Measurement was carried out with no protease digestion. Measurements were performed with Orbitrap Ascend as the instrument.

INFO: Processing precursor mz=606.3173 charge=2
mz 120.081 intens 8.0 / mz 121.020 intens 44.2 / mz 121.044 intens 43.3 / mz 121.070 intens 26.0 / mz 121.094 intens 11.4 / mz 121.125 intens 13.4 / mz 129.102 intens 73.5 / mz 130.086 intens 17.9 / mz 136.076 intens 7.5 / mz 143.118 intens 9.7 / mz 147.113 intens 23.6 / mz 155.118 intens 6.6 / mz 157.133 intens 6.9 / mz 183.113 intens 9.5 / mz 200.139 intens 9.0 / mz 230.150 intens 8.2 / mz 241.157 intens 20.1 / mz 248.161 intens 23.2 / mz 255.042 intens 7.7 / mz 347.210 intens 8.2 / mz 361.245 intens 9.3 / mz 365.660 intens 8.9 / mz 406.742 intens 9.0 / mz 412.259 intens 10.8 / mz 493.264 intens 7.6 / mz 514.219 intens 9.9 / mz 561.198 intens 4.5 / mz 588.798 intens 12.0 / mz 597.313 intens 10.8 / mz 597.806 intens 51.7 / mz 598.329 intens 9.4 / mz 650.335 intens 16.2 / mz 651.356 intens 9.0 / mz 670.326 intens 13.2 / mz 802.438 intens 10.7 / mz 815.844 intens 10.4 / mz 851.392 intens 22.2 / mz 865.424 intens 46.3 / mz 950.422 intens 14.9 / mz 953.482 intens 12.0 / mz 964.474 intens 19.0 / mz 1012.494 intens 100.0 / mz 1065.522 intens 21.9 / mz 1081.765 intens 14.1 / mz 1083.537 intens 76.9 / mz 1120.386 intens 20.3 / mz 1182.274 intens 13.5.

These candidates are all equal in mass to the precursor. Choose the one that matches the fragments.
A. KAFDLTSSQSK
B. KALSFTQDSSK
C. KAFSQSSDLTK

It is C, KAFSQSSDLTK.

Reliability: very high, 99%
Interpreted peaks: 120.08 [imm F]; 129.10 [y1-18]; 130.09 [y1-17]; 147.11 [y1]; 183.11 [b2-17]; 200.14 [b2]; 230.15 [y2-18]; 248.16 [y2]; 347.21 [b3]; 361.25 [y3]; 597.31 [precursor-18^2]; 597.81 [precursor-17^2]; 650.34 [y6]; 851.39 [b8]; 865.42 [y8]; 964.47 [b9]; 1012.49 [y9]; 1065.52 [b10]; 1083.54 [y10]